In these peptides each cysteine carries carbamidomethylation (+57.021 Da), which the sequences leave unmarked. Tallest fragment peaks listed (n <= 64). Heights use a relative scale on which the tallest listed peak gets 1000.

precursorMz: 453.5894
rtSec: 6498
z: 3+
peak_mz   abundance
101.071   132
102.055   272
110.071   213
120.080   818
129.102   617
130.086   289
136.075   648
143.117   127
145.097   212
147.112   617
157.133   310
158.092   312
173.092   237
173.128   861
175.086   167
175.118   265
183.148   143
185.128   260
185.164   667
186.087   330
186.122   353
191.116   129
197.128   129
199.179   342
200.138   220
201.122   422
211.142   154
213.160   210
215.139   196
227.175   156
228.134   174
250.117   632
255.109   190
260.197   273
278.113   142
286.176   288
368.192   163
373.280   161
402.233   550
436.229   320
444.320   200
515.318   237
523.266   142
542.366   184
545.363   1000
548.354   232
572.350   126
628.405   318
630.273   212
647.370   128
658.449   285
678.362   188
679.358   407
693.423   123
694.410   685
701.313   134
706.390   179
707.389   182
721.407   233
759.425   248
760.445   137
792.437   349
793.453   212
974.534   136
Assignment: NASIEDALTAILK [high]
Mods: none
Formula: C59H103N15O21
Precursor mass error: +0.8 ppm
Share of listed intensity explained: 28%
Ion assignments: immonium E (102.055) | y(1)-H2O (129.102) | y(1)-NH3 (130.086) | y(1) (147.112) | a(2) (158.092) | b(2) (186.087) | b(3)-H2O (255.109) | y(2) (260.197) | int ALT (286.176) | b(4)-H2O (368.192) | y(3) (373.280) | y(4) (444.320) | y(5) (545.363) | b(6) (630.273) | y(6) (658.449) | b(7) (701.313)

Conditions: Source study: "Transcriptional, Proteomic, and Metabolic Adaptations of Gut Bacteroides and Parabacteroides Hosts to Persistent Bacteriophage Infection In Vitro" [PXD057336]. Proteins were cut into peptides with trypsin. Acquisition: HCD on Orbitrap Exploris 480.